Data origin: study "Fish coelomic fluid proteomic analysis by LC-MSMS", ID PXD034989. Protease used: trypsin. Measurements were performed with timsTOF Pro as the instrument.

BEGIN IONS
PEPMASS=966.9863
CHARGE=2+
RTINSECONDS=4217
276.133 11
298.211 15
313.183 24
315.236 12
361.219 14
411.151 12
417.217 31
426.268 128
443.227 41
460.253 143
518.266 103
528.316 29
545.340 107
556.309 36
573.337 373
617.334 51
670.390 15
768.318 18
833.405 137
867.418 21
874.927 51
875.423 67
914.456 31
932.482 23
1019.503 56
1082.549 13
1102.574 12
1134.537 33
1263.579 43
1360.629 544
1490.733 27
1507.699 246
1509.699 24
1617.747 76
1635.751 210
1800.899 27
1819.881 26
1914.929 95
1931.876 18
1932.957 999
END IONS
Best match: IAIQFPEDSVSEVTQNR
Match confidence: 0.99
Precursor mass error: -0.4 ppm | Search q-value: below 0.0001 | Observed mass: 1931.958 Da | Order not fixed by the main ion series: S11-E12, Q15-R17
Annotated peaks:
p: 1932.957
y(12): 1360.629
b(5): 573.337
y(13): 1507.699
y(14): 1635.751
internal-AIQF: 460.253
y(7): 833.405
b(4): 426.268
a(5): 545.340
y(4): 518.266
y(14)-H2O: 1617.747
y(15)++ M+1: 875.423
y(9): 1019.503
y(5): 617.334
y(15)++: 874.927
y(11): 1263.579
b(5)-NH3: 556.309
y(10): 1134.537
b(8): 914.456
y(3): 417.217
y(16): 1819.881
internal-AIQ: 313.183
y(8): 932.482
b(3): 298.211
b(6): 670.390
b(10)-H2O: 1082.549
internal-QF: 276.133